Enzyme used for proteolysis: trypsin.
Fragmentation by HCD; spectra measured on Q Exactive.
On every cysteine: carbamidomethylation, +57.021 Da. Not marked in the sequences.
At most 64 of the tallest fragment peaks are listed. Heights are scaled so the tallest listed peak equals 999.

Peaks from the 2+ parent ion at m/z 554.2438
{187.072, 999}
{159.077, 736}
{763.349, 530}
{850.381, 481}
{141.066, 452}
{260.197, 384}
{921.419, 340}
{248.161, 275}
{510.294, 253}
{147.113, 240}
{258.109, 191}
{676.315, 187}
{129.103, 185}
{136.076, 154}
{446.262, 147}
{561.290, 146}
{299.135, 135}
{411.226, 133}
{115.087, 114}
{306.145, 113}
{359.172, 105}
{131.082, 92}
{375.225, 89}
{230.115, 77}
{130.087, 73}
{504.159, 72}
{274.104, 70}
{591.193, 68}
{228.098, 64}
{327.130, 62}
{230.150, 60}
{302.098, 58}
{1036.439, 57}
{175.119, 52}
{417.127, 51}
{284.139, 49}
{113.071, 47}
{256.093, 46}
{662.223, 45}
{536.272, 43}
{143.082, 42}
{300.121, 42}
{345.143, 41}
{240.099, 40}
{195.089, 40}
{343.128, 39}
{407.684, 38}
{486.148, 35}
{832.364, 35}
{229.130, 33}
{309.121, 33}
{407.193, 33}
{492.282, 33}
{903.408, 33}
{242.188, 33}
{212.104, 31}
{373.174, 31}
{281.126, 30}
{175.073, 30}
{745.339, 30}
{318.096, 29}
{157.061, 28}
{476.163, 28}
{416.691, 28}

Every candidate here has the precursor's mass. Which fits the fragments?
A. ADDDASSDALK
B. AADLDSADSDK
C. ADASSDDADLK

C fits best. Counting the matched b and y ions gives 9 for A, 5 for B and 14 for C.

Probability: 0.99
Ion assignments: 187.072 is b2; 159.077 is a2; 763.349 is y7; 850.381 is y8; 260.197 is y2; 921.419 is y9; 147.113 is y1; 258.109 is b3; 676.315 is y6; 129.103 is y1-H2O; 446.262 is y4; 561.290 is y5; 375.225 is y3; 230.115 is a3; 130.087 is y1-NH3; 274.104 is int(DAS); 327.130 is b4-H2O; 302.098 is int(DDA); 1036.439 is y10; 417.127 is int(DDAD); 256.093 is int(DAS-H2O); 662.223 is b7; 345.143 is b4; 240.099 is b3-H2O; 832.364 is y8-H2O; 903.408 is y9-H2O; 242.188 is y2-H2O; 373.174 is y7-H2O 2+; 175.073 is int(SS); 745.339 is y7-H2O; 318.096 is int(SDD); 157.061 is int(SS-H2O); 416.691 is y8-H2O 2+